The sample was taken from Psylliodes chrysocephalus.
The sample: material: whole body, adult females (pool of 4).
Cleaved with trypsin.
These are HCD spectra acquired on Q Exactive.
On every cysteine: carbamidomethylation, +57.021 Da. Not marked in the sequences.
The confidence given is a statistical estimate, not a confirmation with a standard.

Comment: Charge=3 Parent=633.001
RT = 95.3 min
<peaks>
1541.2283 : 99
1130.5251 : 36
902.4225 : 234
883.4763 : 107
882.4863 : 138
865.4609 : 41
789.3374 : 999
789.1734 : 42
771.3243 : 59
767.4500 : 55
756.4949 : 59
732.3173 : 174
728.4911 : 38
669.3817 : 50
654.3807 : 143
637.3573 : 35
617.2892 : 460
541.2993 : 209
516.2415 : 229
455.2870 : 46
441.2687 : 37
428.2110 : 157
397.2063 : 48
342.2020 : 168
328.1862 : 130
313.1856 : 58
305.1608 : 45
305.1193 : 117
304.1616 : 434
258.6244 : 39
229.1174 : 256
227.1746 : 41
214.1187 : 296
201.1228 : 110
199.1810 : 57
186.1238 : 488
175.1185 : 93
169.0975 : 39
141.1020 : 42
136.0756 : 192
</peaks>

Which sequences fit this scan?
NVVDILLDLLGDTPDER
Estimated probability: 99%
Other candidates: none

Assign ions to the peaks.
y1 175.12
a2 186.12
internal-IL-CO 199.18
internal-DI-CO 201.12
b2 214.12
internal-IL 227.17
internal-DI 229.12
y4++ 258.62
y2 304.16
b3 313.19
internal-VDI 328.19
internal-DIL 342.20
b4 428.21
internal-VDIL 441.27
internal-DILL 455.29
y4 516.24
b5 541.30
y5 617.29
b6-NH3 637.36
b6 654.38
y6 732.32
y7-H2O 771.32
y7 789.34
b8-NH3 865.46
b8 882.49
y8 902.42
y10 1130.53

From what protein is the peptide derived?
CHK kinase-like domain-containing protein (PSYICH_LOCUS10949, A0A9P0CXL7), residues 224 to 240.

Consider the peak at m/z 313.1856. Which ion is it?
The signal at m/z 313.1856 is annotated b3: the first 3 residues (NVV), charge 1+.